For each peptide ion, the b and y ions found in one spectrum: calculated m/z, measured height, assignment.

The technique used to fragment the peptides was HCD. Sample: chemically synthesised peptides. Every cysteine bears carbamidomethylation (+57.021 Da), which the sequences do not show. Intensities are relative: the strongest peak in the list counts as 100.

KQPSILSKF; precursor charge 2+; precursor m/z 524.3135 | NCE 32
    791.466 100 [y7]
    381.213 17 [y3]
    257.161 16 [b2]
    294.181 12 [y2]
    494.297 11 [y4]
    754.446 11 [b7]
    166.086 10 [y1]
    667.414 8 [b6]
    396.237 5 [y7++]
    694.413 5 [y6]
    554.330 4 [b5]
    607.381 4 [y5]
    882.541 3 [b8]
    919.525 3 [y8]

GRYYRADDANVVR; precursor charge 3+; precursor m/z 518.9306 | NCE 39
    175.119 100 [y1]
    591.768 66 [b10++]
    499.228 53 [b8++]
    441.714 42 [b7++]
    558.336 36 [y5]
    671.331 26 [y11++]
    673.363 21 [y6]
    487.299 19 [y4]
    274.187 17 [y2]
    641.302 14 [b11++]
    348.682 12 [b5++]
    534.747 12 [b9++]
    373.256 11 [y3]
    540.257 10 [b4]
    589.799 9 [y10++]
    214.130 8 [b2]
    377.193 6 [b3]
    788.390 6 [y7]
    859.427 6 [y8]
    690.836 5 [b12++]
    508.268 4 [y9++]
    1068.486 1 [b9]

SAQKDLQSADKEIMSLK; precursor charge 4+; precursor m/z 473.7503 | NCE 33
    147.113 100 [y1]
    159.076 100 [b2]
    561.297 75 [y10++]
    720.396 49 [y6]
    591.353 41 [y5]
    260.197 40 [y2]
    530.257 38 [b5]
    478.269 33 [y4]
    347.229 32 [y3]
    643.341 31 [b6]
    424.749 23 [y7++]
    482.263 23 [y8++]
    739.382 20 [y13++]
    963.518 15 [y8]
    322.174 14 [b6++]
    517.781 14 [y9++]
    415.230 11 [b4]
    602.321 11 [y16+++]
    803.429 11 [y14++]
    771.400 10 [b7]
    1121.587 10 [y10]

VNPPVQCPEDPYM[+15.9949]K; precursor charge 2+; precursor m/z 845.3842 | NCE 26
    738.828 100 [y12++]
    554.264 15 [y4]
    214.119 6 [b2]
    895.387 4 [y7]
    294.148 2 [y2]
    690.302 2 [y11++]
    795.850 2 [y13++]
    1055.417 2 [y8]
    1183.476 2 [y9]
    1379.597 2 [y11]
    1476.650 2 [y12]
    635.351 1 [b6]
    669.291 1 [y5]
    795.382 1 [b7]

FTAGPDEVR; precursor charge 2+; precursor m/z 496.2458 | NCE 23
    743.368 100 [y7]
    249.123 50 [b2]
    672.331 44 [y6]
    615.310 25 [y5]
    372.188 18 [y7++]
    422.712 12 [y8++]
    844.416 12 [y8]
    308.158 9 [y5++]
    377.182 8 [b4]
    274.187 4 [y2]
    336.669 3 [y6++]
    175.119 2 [y1]
    320.160 2 [b3]
    403.230 2 [y3]
    518.257 1 [y4]

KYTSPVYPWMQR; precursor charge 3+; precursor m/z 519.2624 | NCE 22
    359.179 100 [y5++]
    676.366 78 [b6]
    717.350 78 [y5]
    839.430 31 [b7]
    440.710 26 [y6++]
    620.297 13 [y4]
    434.218 11 [y3]
    880.413 9 [y6]
    289.153 8 [b5++]
    577.298 6 [b5]
    480.245 5 [b4]
    420.219 4 [b7++]
    338.687 3 [b6++]
    468.745 3 [b8++]
    303.178 2 [y2]

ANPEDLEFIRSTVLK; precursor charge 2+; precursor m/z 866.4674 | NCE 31
    773.927 100 [y13++]
    260.197 18 [y2]
    963.599 15 [y8]
    1092.641 14 [y9]
    147.113 13 [y1]
    186.087 10 [b2]
    1205.725 10 [y10]
    1320.752 10 [y11]
    703.446 9 [y6]
    816.530 7 [y7]
    830.949 7 [y14++]
    1546.848 7 [y13]
    603.366 6 [y10++]
    1472.738 5 [b13]
    1449.795 4 [y12]
    359.265 3 [y3]
    547.345 3 [y5]
    660.880 3 [y11++]
    1585.822 3 [b14]
    283.140 2 [b3]
    527.210 2 [b5]
    640.294 2 [b6]
    725.401 2 [y12++]
    769.336 2 [b7]
    1185.590 2 [b10]
    1373.670 2 [b12]
    412.183 1 [b4]

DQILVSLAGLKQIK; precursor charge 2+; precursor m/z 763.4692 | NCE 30
    244.093 100 [b2]
    357.177 92 [b3]
    957.609 65 [y9]
    470.261 43 [b4]
    1056.678 42 [y10]
    757.493 30 [y7]
    1169.762 29 [y11]
    686.456 26 [y6]
    585.384 16 [y11++]
    641.926 16 [y12++]
    870.577 15 [y8]
    569.329 13 [b5]
    147.113 12 [y1]
    516.350 11 [y4]
    260.197 9 [y2]
    388.255 8 [y3]
    528.842 5 [y10++]
    705.956 5 [y13++]
    1282.846 5 [y12]
    629.434 4 [y5]
    656.361 4 [b6]
    479.308 3 [y9++]
    1266.742 3 [b12]
    840.483 2 [b8]
    897.504 2 [b9]

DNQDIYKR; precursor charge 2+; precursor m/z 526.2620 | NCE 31
    694.388 100 [y5]
    468.749 62 [y7++]
    175.119 61 [y1]
    466.277 50 [y3]
    822.447 49 [y6]
    579.361 46 [y4]
    230.077 31 [b2]
    411.727 27 [y6++]
    473.163 27 [b4]
    303.214 16 [y2]
    358.136 12 [b3]

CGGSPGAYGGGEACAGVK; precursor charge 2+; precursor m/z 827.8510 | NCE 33
    647.298 100 [y14++]
    905.415 91 [y10]
    1293.589 86 [y14]
    1068.478 71 [y11]
    275.081 47 [b3]
    362.113 42 [b4]
    1196.536 26 [y13]
    848.393 25 [y9]
    218.059 22 [b2]
    1139.515 22 [y12]
    605.308 19 [y6]
    587.224 16 [b7]
    534.270 14 [y5]
    374.240 12 [y4]
    791.372 12 [y8]
    147.113 10 [y1]
    303.203 9 [y3]
    690.814 3 [y15++]
    246.181 2 [y2]

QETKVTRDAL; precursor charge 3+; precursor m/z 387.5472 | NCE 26
    575.315 100 [y5]
    674.383 54 [y6]
    452.267 34 [y8++]
    132.102 29 [y1]
    474.267 19 [y4]
    401.743 16 [y7++]
    515.270 11 [b9++]
    516.788 9 [y9++]
    203.139 4 [y2]
    337.695 4 [y6++]
    802.478 3 [y7]
    258.108 2 [b2]
    479.751 2 [b8++]
    359.156 1 [b3]
    422.238 1 [b7++]

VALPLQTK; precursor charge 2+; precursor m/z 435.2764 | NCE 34
    586.356 100 [y5]
    171.113 52 [b2]
    293.682 27 [y5++]
    699.440 23 [y6]
    376.219 15 [y3]
    489.303 15 [y4]
    770.477 14 [y7]
    147.113 9 [y1]
    248.160 7 [y2]
    284.197 3 [b3]
    350.224 3 [y6++]